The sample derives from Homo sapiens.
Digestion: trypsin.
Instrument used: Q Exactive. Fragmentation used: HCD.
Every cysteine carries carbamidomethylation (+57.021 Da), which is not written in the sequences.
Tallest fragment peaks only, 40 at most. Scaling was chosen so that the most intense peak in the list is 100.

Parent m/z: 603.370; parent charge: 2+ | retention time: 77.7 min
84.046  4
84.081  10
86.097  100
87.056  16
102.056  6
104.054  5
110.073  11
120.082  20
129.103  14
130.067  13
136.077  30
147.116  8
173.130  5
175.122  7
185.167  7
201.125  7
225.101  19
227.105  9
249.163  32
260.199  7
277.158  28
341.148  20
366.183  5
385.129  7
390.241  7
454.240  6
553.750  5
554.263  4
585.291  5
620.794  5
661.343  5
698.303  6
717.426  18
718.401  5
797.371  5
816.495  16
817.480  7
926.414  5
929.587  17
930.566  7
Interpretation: YLLVGDSVVLK, very strong, 99%
Theoretical neutral mass: 1204.7067 Da
Explained intensity: 57%
Species: Homo sapiens
Interpreted peaks:
84.08  imm K-NH3
86.10  imm L/I
129.10  y1-H2O
136.08  imm Y
147.12  y1
249.16  a2
260.20  y2
277.16  b2
390.24  b3
661.34  b6
717.43  y7
816.50  y8
929.59  y9